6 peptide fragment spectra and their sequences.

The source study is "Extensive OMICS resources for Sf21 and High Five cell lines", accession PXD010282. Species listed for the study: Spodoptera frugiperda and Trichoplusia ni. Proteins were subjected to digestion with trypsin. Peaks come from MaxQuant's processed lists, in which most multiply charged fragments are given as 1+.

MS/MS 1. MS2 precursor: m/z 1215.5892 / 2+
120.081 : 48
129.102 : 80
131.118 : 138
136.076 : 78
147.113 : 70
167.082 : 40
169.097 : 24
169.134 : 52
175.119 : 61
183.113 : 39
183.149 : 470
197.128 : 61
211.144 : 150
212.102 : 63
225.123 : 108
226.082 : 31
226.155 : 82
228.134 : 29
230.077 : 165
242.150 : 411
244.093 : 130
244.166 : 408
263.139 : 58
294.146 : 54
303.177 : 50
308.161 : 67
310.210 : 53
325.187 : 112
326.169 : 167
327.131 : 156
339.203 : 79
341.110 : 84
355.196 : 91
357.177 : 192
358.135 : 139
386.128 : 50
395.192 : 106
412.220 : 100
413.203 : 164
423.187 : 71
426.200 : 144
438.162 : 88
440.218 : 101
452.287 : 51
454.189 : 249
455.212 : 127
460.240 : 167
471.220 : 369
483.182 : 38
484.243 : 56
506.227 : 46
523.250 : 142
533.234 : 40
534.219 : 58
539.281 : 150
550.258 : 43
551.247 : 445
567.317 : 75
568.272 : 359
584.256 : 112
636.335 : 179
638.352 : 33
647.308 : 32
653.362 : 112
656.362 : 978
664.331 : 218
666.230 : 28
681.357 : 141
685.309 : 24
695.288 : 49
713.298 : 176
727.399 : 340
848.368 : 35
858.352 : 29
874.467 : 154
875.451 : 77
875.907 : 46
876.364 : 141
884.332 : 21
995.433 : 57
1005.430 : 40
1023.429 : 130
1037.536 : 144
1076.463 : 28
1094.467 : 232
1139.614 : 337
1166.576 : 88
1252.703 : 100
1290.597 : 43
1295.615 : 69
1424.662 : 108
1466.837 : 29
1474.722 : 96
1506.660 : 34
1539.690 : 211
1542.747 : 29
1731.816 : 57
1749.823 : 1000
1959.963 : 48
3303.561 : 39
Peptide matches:
1. LQDNPIPLDEEEYFAPVSEPK (prob. 99%)
Precursor mass error: +0.0 ppm
Bonds covered: 16 of 20
Observed mass: 2429.164 Da
Ions assigned:
| m/z | ion |
|---|---|
| 120.081 | imm. F |
| 129.102 | y1-H2O |
| 136.076 | imm. Y |
| 147.113 | y1 |
| 169.097 | int(AP) |
| 169.134 | int(PV-CO) |
| 183.149 | int(PI-CO) |
| 197.128 | int(PV) |
| 211.144 | int(PI) |
| 212.102 | int(NP) |
| 225.123 | b2-NH3 |
| 226.155 | y2-H2O |
| 230.077 | int(DN) |
| 242.150 | b2 |
| 244.093 | int(QD) |
| 244.166 | y2 |
| 325.187 | int(NPI) |
| 326.169 | int(PLD) |
| 327.131 | int(DNP) |
| 355.196 | y3-H2O |
| 357.177 | b3 |
| 358.135 | int(QDN) |
| 413.203 | int(PVSE) |
| 440.218 | int(DNPI) |
| 454.189 | b4-NH3 |
| 455.212 | int(PLDE) |
| 460.240 | y4 |
| 471.220 | b4 |
| 550.258 | b5-H2O |
| 551.247 | b5-NH3 |
| 568.272 | b5 |
| 584.256 | int(PLDEE) |
| 638.352 | y6-H2O |
| 653.362 | a6 |
| 656.362 | y6 |
| 664.331 | b6-NH3 |
| 681.357 | b6 |
| 713.298 | int(PLDEEE) |
| 727.399 | y7 |
| 874.467 | y8 |
| 1037.536 | y9 |
| 1166.576 | y10 |
| 1295.615 | y11 |
| 1424.662 | y12 |
| 1539.690 | y13 |
| 1731.816 | y15-H2O |
| 1749.823 | y15 |
| 1959.963 | y17 |

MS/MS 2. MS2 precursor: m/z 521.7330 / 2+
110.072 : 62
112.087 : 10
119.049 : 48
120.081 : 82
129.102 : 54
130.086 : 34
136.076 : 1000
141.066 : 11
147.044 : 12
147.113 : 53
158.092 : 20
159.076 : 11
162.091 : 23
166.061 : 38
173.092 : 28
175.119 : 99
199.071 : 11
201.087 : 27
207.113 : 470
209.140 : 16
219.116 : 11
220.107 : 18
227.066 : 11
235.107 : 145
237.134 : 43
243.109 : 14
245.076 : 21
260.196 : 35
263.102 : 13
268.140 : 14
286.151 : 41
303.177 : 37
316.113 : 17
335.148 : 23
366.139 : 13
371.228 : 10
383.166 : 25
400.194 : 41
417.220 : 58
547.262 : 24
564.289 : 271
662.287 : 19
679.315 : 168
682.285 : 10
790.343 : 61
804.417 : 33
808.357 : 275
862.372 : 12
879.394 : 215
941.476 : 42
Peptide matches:
1. YAEDFNQR (prob. 99%)
Precursor mass error: -0.1 ppm
Bonds covered: 7 of 7
Observed mass: 1041.451 Da
Ions assigned:
| m/z | ion |
|---|---|
| 112.087 | imm. R-NH3 |
| 120.081 | imm. F |
| 136.076 | imm. Y |
| 158.092 | y1-NH3 |
| 173.092 | int(AE-CO) |
| 175.119 | y1 |
| 201.087 | int(AE) |
| 207.113 | a2 |
| 227.066 | int(ED-H2O) |
| 235.107 | b2 |
| 243.109 | int(NQ) |
| 245.076 | int(ED) |
| 263.102 | int(DF) |
| 286.151 | y2-NH3 |
| 303.177 | y2 |
| 316.113 | int(AED) |
| 400.194 | y3-NH3 |
| 417.220 | y3 |
| 547.262 | y4-NH3 |
| 564.289 | y4 |
| 662.287 | y5-NH3 |
| 679.315 | y5 |
| 790.343 | y6-H2O |
| 808.357 | y6 |
| 862.372 | y7-NH3 |
| 879.394 | y7 |

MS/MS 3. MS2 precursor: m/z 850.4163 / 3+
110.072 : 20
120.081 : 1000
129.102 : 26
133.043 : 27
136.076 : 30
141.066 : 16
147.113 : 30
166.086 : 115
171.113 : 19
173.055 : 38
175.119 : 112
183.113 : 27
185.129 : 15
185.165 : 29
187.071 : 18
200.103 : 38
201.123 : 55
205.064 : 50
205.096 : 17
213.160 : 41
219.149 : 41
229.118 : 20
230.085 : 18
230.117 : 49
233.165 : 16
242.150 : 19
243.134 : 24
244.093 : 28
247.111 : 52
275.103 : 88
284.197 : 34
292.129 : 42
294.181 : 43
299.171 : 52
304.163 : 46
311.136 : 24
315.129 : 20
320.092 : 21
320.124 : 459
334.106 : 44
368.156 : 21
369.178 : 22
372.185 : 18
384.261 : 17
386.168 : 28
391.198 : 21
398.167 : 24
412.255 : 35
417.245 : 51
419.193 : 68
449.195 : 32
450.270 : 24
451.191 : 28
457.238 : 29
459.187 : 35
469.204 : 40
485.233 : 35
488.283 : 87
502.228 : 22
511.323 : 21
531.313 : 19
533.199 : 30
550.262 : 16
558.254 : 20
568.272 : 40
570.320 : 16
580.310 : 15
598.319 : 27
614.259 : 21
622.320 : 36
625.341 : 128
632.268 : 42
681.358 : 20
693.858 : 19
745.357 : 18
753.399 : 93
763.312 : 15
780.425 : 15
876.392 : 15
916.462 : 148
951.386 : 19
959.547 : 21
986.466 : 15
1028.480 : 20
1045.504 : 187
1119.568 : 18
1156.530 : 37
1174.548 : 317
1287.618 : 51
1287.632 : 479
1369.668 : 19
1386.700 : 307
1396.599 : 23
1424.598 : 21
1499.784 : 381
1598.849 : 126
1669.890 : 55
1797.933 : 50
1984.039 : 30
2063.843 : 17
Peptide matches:
1. DGFVM(ox)GEGAAVLVLEEYQHALER (prob. 99%)
Precursor mass error: +0.1 ppm
Bonds covered: 18 of 22
Observed mass: 2548.227 Da
Ions assigned:
| m/z | ion |
|---|---|
| 110.072 | imm. H |
| 120.081 | imm. F |
| 136.076 | imm. Y |
| 171.113 | int(AV) |
| 173.055 | b2 |
| 175.119 | y1 |
| 185.129 | int(AL) |
| 185.165 | int(VL-CO) |
| 187.071 | int(GE) |
| 200.103 | int(GAA) |
| 205.064 | int(M(ox)G) |
| 205.096 | int(GF) |
| 213.160 | int(VL) |
| 242.150 | int(AAV) |
| 243.134 | int(LE) |
| 244.093 | int(GEG) |
| 247.111 | int(VM(ox)) |
| 284.197 | int(AVL) |
| 292.129 | a3 |
| 299.171 | int(GAAV) |
| 304.163 | y2 |
| 315.129 | int(GEGA) |
| 320.124 | b3 |
| 334.106 | int(M(ox)GE) |
| 391.198 | a4 |
| 417.245 | y3 |
| 419.193 | b4 |
| 488.283 | y4 |
| 502.228 | b5-CH4SO |
| 625.341 | y5 |
| 693.858 | y11++ |
| 753.399 | y6 |
| 916.462 | y7 |
| 951.386 | b10 |
| 1028.480 | y8-NH3 |
| 1045.504 | y8 |
| 1156.530 | y9-H2O |
| 1174.548 | y9 |
| 1287.632 | y10 |
| 1369.668 | y11-NH3 |
| 1386.700 | y11 |
| 1499.784 | y12 |
| 1598.849 | y13 |
| 1669.890 | y14 |
| 1797.933 | y16 |

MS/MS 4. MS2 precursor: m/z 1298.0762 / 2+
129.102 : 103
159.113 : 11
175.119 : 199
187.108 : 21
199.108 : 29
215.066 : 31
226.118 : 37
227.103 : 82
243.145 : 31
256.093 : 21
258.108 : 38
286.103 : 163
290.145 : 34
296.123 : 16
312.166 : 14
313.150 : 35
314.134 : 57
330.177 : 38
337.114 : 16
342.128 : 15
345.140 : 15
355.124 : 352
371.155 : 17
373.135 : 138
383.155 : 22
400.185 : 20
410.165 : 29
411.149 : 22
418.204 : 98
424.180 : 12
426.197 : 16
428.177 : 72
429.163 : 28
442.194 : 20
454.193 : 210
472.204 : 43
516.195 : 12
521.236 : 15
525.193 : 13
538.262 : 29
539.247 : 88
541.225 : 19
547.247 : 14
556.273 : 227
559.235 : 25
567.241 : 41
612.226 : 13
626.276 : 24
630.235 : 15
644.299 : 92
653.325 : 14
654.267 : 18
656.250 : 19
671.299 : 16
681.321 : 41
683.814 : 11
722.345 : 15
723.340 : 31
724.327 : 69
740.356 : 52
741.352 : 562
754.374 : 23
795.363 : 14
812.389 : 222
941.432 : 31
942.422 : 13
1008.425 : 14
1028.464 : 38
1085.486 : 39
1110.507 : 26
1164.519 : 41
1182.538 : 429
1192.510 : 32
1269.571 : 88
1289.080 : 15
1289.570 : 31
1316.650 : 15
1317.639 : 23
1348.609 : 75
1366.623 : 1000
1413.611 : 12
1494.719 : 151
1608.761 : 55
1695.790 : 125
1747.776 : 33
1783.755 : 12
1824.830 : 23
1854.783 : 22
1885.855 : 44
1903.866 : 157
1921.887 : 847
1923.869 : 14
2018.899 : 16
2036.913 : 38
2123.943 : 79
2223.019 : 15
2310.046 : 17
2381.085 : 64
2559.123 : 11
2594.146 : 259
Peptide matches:
1. (ac)-GDASVSDPESNKPSPGSEAPPEQDR (prob. 99%)
Precursor mass error: +0.4 ppm
Bonds covered: 23 of 24
Observed mass: 2594.138 Da
Ions assigned:
| m/z | ion |
|---|---|
| 159.113 | int(SV-CO) |
| 175.119 | y1 |
| 187.108 | int(SV) |
| 199.108 | int(PE-CO) |
| 215.066 | b2 |
| 227.103 | int(PE) |
| 243.145 | int(NK) |
| 258.108 | a3 |
| 286.103 | b3 |
| 290.145 | y2 |
| 296.123 | int(PES-H2O) |
| 312.166 | int(SNK-H2O) |
| 314.134 | int(PES) |
| 330.177 | int(SNK) |
| 342.128 | int(DPE) |
| 345.140 | a4 |
| 355.124 | b4-H2O |
| 371.155 | int(PGSE) |
| 373.135 | b4 |
| 418.204 | y3 |
| 426.197 | int(PSPGS) |
| 428.177 | int(PESN) |
| 429.163 | int(SDPE) |
| 442.194 | int(PGSEA) |
| 454.193 | b5-H2O |
| 472.204 | b5 |
| 539.247 | int(PGSEAP) |
| 541.225 | b6-H2O |
| 547.247 | y4 |
| 556.273 | int(PESNK) |
| 559.235 | b6 |
| 567.241 | int(PPEQD) |
| 644.299 | y5 |
| 653.325 | int(PESNKP) |
| 656.250 | b7-H2O |
| 683.814 | y13++ |
| 723.340 | y6-H2O |
| 724.327 | y6-NH3 |
| 741.352 | y6 |
| 795.363 | y7-NH3 |
| 812.389 | y7 |
| 941.432 | y8 |
| 1028.464 | y9 |
| 1085.486 | y10 |
| 1164.519 | y11-H2O |
| 1182.538 | y11 |
| 1269.571 | y12 |
| 1289.080 | prec-H2O++ |
| 1289.570 | prec-NH3++ |
| 1348.609 | y13-H2O |
| 1366.623 | y13 |
| 1413.611 | b14 |
| 1494.719 | y14 |
| 1608.761 | y15 |
| 1695.790 | y16 |
| 1783.755 | b18 |
| 1824.830 | y17 |
| 1854.783 | b19 |
| 1903.866 | y18-H2O |
| 1921.887 | y18 |
| 2018.899 | y19-H2O |
| 2036.913 | y19 |
| 2123.943 | y20 |
| 2223.019 | y21 |
| 2310.046 | y22 |
| 2381.085 | y23 |

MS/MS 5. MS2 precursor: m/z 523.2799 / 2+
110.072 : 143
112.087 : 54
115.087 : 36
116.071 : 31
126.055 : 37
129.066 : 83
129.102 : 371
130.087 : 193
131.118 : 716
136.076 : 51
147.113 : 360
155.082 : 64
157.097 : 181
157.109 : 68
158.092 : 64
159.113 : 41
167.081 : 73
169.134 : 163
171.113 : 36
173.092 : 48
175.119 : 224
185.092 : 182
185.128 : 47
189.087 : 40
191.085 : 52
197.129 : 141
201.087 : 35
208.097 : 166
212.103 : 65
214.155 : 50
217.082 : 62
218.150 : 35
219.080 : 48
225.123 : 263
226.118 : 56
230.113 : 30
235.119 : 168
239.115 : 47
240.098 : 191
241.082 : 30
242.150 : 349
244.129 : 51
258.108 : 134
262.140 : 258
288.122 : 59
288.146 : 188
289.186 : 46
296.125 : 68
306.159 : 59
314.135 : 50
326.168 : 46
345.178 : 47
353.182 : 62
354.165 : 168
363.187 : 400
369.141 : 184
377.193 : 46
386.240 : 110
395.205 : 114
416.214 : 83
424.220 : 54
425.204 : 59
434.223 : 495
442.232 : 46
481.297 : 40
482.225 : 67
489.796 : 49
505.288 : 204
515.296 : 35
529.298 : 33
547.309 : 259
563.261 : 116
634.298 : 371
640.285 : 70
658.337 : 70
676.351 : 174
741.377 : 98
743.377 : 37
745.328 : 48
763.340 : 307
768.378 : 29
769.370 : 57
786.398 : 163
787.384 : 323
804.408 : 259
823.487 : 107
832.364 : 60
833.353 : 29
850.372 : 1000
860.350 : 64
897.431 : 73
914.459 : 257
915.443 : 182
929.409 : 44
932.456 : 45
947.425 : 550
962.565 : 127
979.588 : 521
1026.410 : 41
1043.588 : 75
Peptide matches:
1. LQQELATDK (prob. 99%)
Precursor mass error: +0.1 ppm
Bonds covered: 7 of 8
Observed mass: 1044.545 Da
Ions assigned:
| m/z | ion |
|---|---|
| 129.102 | y1-H2O |
| 130.087 | y1-NH3 |
| 147.113 | y1 |
| 214.155 | a2 |
| 225.123 | b2-NH3 |
| 242.150 | b2 |
| 244.129 | y2-H2O |
| 262.140 | y2 |
| 345.178 | y3-H2O |
| 353.182 | b3-NH3 |
| 363.187 | y3 |
| 416.214 | y4-H2O |
| 434.223 | y4 |
| 442.232 | int(QELA) |
| 482.225 | b4-NH3 |
| 529.298 | y5-H2O |
| 547.309 | y5 |
| 658.337 | y6-H2O |
| 676.351 | y6 |
| 786.398 | y7-H2O |
| 787.384 | y7-NH3 |
| 804.408 | y7 |
| 914.459 | y8-H2O |
| 915.443 | y8-NH3 |

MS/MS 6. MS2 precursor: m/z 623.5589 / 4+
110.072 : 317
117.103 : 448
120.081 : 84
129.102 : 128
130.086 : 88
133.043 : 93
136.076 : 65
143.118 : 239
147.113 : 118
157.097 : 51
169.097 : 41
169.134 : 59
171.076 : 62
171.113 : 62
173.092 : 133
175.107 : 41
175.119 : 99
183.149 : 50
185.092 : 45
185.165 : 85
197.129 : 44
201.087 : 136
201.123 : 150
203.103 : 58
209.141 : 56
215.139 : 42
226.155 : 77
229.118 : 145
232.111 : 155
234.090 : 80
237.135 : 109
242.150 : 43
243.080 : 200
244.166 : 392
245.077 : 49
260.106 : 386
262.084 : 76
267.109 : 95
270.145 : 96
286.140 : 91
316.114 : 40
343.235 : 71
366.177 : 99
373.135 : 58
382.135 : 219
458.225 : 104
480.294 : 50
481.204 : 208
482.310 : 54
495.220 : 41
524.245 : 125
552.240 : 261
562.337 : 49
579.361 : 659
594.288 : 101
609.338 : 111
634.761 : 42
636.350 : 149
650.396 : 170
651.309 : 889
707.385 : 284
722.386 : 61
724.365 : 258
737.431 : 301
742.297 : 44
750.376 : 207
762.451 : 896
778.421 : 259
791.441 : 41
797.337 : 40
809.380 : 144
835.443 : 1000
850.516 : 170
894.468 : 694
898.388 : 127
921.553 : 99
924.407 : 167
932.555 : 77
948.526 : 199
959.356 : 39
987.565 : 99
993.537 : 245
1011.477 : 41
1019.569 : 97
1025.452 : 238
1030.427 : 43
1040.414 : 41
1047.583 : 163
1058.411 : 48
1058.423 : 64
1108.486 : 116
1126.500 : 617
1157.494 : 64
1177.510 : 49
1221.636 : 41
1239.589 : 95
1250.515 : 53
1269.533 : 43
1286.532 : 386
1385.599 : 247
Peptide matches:
1. VC(cam)TTDGTHEGVLDIVGIDEHVPK (prob. 99%)
Precursor mass error: +0.2 ppm
Bonds covered: 13 of 22
Observed mass: 2490.206 Da
Ions assigned:
| m/z | ion |
|---|---|
| 110.072 | imm. H |
| 129.102 | y1-H2O |
| 130.086 | y1-NH3 |
| 133.043 | imm. C(cam) |
| 147.113 | y1 |
| 226.155 | y2-H2O |
| 232.111 | a2 |
| 244.166 | y2 |
| 260.106 | b2 |
| 286.140 | int(EGV) |
| 343.235 | y3 |
| 366.177 | int(EHV) |
| 382.135 | int(DEH) |
| 480.294 | y4 |
| 481.204 | int(DEHV) |
| 495.220 | int(IDEH) |
| 609.338 | y5 |
| 724.365 | y6 |
| 894.468 | y8 |
| 993.537 | y9 |
| 1030.427 | a10 |
| 1040.414 | b10-H2O |
| 1058.423 | b10 |
| 1157.494 | b11 |
| 1221.636 | y11 |
| 1385.599 | b13 |